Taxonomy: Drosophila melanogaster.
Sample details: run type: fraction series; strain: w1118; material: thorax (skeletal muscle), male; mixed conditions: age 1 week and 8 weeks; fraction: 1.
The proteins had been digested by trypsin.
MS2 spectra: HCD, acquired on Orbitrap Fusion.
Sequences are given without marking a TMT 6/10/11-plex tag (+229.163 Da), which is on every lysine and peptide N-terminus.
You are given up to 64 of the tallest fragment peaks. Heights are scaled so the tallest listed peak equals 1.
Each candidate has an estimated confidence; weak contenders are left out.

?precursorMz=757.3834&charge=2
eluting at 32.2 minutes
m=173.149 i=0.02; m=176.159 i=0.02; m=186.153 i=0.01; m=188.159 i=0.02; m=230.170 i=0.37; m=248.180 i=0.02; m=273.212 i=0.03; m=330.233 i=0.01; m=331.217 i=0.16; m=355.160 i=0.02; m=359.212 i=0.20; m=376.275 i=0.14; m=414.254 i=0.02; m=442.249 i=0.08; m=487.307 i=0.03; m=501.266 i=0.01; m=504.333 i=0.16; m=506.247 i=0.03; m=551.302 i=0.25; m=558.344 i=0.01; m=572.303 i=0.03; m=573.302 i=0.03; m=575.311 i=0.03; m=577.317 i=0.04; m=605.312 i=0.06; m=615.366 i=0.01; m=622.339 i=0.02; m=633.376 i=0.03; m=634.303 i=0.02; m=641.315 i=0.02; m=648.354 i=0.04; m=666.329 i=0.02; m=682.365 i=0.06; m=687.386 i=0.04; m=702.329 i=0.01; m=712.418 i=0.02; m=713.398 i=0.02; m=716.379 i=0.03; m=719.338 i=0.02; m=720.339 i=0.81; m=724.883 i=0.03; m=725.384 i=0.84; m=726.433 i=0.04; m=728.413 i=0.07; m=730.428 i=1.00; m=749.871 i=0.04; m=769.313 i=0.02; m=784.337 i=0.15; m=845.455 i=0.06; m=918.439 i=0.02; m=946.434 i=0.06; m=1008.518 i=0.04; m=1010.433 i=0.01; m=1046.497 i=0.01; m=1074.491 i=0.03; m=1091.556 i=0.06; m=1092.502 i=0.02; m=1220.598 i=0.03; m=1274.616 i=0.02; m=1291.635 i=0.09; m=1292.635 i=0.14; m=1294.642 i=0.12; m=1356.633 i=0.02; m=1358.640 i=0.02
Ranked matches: {"EM[Oxidation]YDPEQK": 0.99}
Modified residues: oxidation on M2 | Elemental formula: C60[13C]8H106N12[15N]2O22S | Precursor mass error: -0.9 ppm | Explained intensity: 74% | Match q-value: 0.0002 | Neutral mass: 1512.752 Da | Order not fixed by the main ion series: none
Peak labels:
230.170 → intact tag
331.217 → a1+
355.160 → PEQ internal
359.212 → b1+
376.275 → y1+
442.249 → b2-CH4SO+
487.307 → y2-NH3+
504.333 → y2+
506.247 → b2+
605.312 → b3-CH4SO+
615.366 → y3-H2O+
633.376 → y3+
641.315 → a3+
712.418 → y4-H2O+
713.398 → y4-NH3+
720.339 → b4-CH4SO+
725.384 → p-CH4SO++
730.428 → y4+
784.337 → b4+
845.455 → y5+
946.434 → b6-CH4SO+
1008.518 → y6+
1010.433 → b6+
1074.491 → b7-CH4SO+
1091.556 → y7-CH4SO+